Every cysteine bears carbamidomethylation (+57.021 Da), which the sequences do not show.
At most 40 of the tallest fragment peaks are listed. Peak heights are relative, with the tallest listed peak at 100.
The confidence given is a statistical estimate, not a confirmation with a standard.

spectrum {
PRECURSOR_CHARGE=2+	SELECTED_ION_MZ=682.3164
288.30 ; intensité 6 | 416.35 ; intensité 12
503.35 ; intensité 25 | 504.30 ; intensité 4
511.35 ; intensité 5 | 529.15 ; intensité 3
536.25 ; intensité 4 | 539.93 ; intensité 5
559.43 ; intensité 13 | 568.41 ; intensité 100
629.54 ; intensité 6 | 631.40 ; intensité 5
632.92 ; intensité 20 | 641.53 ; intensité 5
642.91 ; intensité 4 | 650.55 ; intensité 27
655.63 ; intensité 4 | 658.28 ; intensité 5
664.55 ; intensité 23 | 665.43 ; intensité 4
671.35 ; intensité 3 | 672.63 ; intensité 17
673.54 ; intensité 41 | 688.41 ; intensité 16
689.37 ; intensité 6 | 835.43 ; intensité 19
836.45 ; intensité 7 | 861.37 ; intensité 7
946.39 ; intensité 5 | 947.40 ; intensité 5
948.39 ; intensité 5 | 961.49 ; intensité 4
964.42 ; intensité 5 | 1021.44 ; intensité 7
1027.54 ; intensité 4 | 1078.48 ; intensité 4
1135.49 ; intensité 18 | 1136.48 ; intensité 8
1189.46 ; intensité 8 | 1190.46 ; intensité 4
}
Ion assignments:
y(2) +IR: 288.30
y(4) +GA: 416.35
y(5) +S: 503.35
y(6) +Q: 631.40
y(7) +G: 688.41
y(8) +M(+15.99): 835.43
y(9) +E: 964.42
y(10) +G: 1021.44
y(11) +G: 1078.48
y(11) 2+: 539.93
y(12) +G: 1135.49
y(12) 2+: 568.41
y(13) 2+ +E: 632.92
b(6): 529.15
b(9) +M(+15.99)GQ: 861.37
b(10) +S: 948.39
b(13) +GAI: 1189.46
y(7)-NH3: 671.35
y(9)-H2O: 946.39
y(9)-NH3: 947.40
y(12)-H2O 2+: 559.43
b(7)-H2O: 658.28
parent-H2O 2+: 673.54
y(5) iso1: 504.30
y(7) iso1: 689.37
y(8) iso1: 836.45
y(12) iso1: 1136.48
b(13) iso1: 1190.46
Candidates:
1) VEGGGEM(+15.99)GQSGAIR	0.99
Elemental formula: C53H90N18O22S
Bond coverage: 12 of 13
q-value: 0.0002
Measured neutral mass: 1362.618 Da

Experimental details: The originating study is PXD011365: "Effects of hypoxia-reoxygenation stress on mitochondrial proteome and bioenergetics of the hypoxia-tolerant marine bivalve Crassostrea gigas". Material from Magallana gigas was analysed. The sample: material: gill mitochondria; extract: phosphoprotein-enriched mitochondrial proteins. Enzymatic digestion was performed using trypsin. Fragments were measured at unit resolution, so match them within 0.5 m/z.